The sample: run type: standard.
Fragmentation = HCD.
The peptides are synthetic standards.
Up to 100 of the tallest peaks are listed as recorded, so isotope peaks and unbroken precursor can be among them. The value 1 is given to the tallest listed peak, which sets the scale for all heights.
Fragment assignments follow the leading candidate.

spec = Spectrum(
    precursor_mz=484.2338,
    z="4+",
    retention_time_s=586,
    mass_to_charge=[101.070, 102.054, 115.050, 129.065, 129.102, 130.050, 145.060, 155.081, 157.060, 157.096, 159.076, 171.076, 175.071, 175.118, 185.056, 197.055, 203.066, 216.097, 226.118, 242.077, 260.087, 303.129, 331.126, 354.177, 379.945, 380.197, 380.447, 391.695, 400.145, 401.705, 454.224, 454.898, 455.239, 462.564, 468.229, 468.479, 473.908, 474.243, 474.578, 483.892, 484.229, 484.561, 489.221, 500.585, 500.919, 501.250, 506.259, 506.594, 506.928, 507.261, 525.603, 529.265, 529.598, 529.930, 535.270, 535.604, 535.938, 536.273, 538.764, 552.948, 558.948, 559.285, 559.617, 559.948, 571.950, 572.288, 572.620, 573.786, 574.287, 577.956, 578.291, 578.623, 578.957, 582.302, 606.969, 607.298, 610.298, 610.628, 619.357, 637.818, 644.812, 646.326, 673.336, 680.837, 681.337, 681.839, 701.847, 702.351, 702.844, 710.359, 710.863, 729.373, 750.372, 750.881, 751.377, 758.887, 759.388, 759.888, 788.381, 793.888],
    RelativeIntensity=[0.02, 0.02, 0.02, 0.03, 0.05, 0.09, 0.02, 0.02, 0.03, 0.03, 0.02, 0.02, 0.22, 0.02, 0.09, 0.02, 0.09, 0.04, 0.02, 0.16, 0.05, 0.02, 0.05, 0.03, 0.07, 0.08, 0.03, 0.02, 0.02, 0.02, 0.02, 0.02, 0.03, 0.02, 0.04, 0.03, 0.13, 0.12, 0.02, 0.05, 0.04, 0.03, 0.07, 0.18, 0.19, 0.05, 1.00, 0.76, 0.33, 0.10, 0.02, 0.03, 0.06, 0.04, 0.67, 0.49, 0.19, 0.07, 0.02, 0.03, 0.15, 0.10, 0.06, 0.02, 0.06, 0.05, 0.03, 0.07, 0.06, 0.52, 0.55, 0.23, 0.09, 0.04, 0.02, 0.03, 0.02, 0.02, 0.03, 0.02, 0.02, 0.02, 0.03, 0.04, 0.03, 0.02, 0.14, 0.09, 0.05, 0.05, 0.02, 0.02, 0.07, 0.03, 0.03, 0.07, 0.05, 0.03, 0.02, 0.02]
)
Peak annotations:
506.259,y13+++
506.594,y13+++ isotope
535.270,y14+++
578.291,y16+++ isotope
577.956,y16+++
535.604,y14+++ isotope
506.928,y13+++ 2nd isotope
578.623,y16+++ 2nd isotope
175.071,a2+
535.938,y14+++ 2nd isotope
242.077,b3-H2O+
558.948,y15+++
701.847,y12-NH3++
473.908,y12+++
474.243,y12+++ isotope
559.285,y15+++ isotope
507.261,y13+++ 3rd isotope
185.056,b2-H2O+
203.066,b2+
578.957,y16+++ 3rd isotope
702.351,y12-NH3++ isotope
573.786,y9-NH3++
750.372,y13-NH3++
536.273,y14+++ 3rd isotope
758.887,y13++
489.221,y4+
559.617,y15+++ 2nd isotope
574.287,y9-NH3++ isotope
260.087,b3+
759.388,y13++ isotope
331.126,b4+
710.359,y12++
216.097,internal SGA
582.302,y9++
129.065,internal GA
673.336,y11-NH3++
759.888,y13++ 2nd isotope
354.177,internal QPQ
145.060,internal SG
155.081,internal PG
710.863,y12++ isotope
391.695,y6++
454.898,y11+++
559.948,y15+++ 3rd isotope
101.070,immonium Q
474.578,y12+++ 2nd isotope
159.076,internal AS
175.118,y1+
303.129,a4+
793.888,y14-NH3++
646.326,y10++
606.969,y17+++
400.145,b5-H2O+
226.118,internal QP
637.818,y10-NH3++
Top candidate: DSGASPGAQPQRHRPGC[Carbamidomethyl]R (high)
Mods: carbamidomethylation on C17 | Chemical formula: C76H124N32O26S | Precursor mass error: -1.3 ppm | Cleavages seen: 12 of 17 | Measured neutral mass: 1932.906 Da